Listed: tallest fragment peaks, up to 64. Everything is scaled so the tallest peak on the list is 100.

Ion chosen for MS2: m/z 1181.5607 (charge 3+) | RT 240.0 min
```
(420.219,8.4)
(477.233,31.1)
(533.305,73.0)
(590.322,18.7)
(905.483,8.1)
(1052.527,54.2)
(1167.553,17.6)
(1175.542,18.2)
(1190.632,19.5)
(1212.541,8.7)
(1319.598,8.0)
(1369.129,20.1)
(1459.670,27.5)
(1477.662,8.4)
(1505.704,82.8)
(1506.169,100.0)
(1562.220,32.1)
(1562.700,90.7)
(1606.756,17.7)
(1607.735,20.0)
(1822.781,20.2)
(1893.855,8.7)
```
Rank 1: AGYKLGTDVTLALDC[+57.0215]AASEFYEDGKYNLSGEGK (90%)
PTMs: carbamidomethylation on C15; Chemical formula: C155H236N38O55S; Precursor mass error: +1.2 ppm; Bond coverage: 14 of 32; Protein's organism: Pseudomonas putida; Observed mass: 3541.660 Da; Residues whose order the peaks leave open: A1-K4, T7-D8, T10-L11, L13-A16, S18-E19, Y21-E22, G24-L28, S29-K33
Peak labels:
b4+	420.219
y5+	477.233
b5+	533.305
b6+	590.322
b9+	905.483
y10+	1052.527
y11+	1167.553
precursor-H2O+++	1175.542
b12+	1190.632
y22++	1212.541
y24++	1319.598
y25++	1369.129
y13+	1459.670
y28++	1505.704
y29++	1562.220
y14+	1606.756
y16+	1822.781
y17+	1893.855

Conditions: The sample material stems from Pseudomonas putida KT2440. The sample: strain: PaW85 (KT2440 isogenic); material: whole cells; genotype: truA deletion; medium: M9 glucose + casamino acids; time: mid-log phase. enzyme=trypsin. Analysis was carried out on LTQ Orbitrap XL.